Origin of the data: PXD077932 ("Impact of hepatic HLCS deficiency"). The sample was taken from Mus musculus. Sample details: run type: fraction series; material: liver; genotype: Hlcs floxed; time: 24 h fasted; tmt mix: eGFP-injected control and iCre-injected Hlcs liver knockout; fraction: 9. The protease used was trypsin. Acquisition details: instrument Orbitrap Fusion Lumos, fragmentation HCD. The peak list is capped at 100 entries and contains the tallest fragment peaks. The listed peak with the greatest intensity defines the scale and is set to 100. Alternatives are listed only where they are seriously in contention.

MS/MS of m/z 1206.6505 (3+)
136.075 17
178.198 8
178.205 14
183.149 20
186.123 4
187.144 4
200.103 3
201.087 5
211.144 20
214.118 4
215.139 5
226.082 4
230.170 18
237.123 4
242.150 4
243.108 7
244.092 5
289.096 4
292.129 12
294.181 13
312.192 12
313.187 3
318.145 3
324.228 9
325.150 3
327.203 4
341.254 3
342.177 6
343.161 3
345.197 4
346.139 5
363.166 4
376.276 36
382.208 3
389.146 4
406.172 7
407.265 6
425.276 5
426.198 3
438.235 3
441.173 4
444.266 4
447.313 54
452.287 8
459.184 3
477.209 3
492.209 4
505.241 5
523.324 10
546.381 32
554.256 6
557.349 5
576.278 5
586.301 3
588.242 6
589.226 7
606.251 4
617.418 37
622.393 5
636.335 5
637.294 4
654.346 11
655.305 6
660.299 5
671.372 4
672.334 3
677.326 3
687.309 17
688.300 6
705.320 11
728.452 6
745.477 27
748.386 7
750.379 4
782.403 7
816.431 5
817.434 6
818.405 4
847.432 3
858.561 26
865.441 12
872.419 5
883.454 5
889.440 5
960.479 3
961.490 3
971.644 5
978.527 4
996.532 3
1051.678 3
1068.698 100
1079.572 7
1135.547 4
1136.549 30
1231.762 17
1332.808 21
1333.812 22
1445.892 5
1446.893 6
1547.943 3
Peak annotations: [(376.276, "y1 +K[TMT6plex]"), (447.313, "y2 +A"), (546.381, "y3 +V"), (617.418, "y4 +A"), (745.477, "y5 +Q"), (858.561, "y6 +L"), (971.644, "y7 +I"), (1068.698, "y8 +P"), (1231.762, "y9 +Y"), (1332.808, "y10 +T"), (1445.892, "y11 +I"), (201.087, "b2 +EA"), (492.209, "b4 +YQ"), (606.251, "b5 +N"), (705.320, "b6 +V"), (818.405, "b7 +L"), (889.440, "b8 +A"), (960.479, "b9 +A"), (728.452, "y5-NH3"), (1051.678, "y8-NH3"), (346.139, "b3-H2O"), (588.242, "b5-H2O"), (589.226, "b5-NH3"), (687.309, "b6-H2O"), (688.300, "b6-NH3"), (872.419, "b8-NH3"), (677.326, "a6"), (183.149, "internal-IP-CO"), (186.123, "internal-NV-CO"), (187.144, "internal-LT-CO"), (200.103, "internal-QA"), (211.144, "internal-IP"), (214.118, "internal-NV"), (215.139, "internal-LT"), (242.150, "internal-LQ"), (243.108, "internal-QN"), (244.092, "internal-DQ"), (289.096, "internal-AGC[Carbamidomethyl]"), (292.129, "internal-YQ"), (294.181, "internal-PLT-H2O"), (312.192, "internal-PLT"), (313.187, "internal-LQA"), (324.228, "internal-IPL"), (327.203, "internal-NVL"), (342.177, "internal-QNV"), (343.161, "internal-LGGD"), (363.166, "internal-AYQ"), (406.172, "internal-YQN"), (425.276, "internal-IPLT"), (452.287, "internal-PILQ"), (477.209, "internal-AYQN"), (505.241, "internal-YQNV"), (523.324, "internal-PILQA"), (622.393, "internal-PILQAV"), (136.075, "immonium Y"), (230.170, "intact tag"), (961.490, "b9 13C"), (1333.812, "y10 13C"), (1446.893, "y11 13C")]
Top hit: EAYQNVLAAGC[Carbamidomethyl]IPLTLGGDQTITYPILQAVAK[TMT6plex]
Probability: 0.99
Formula: C160[13C]4H266N39[15N]O49S | Explained intensity: 76% | From protein: Guanidino acid hydrolase, mitochondrial (Agmat, A2AS89) | Species: Mus musculus | Observed mass: 3616.930 Da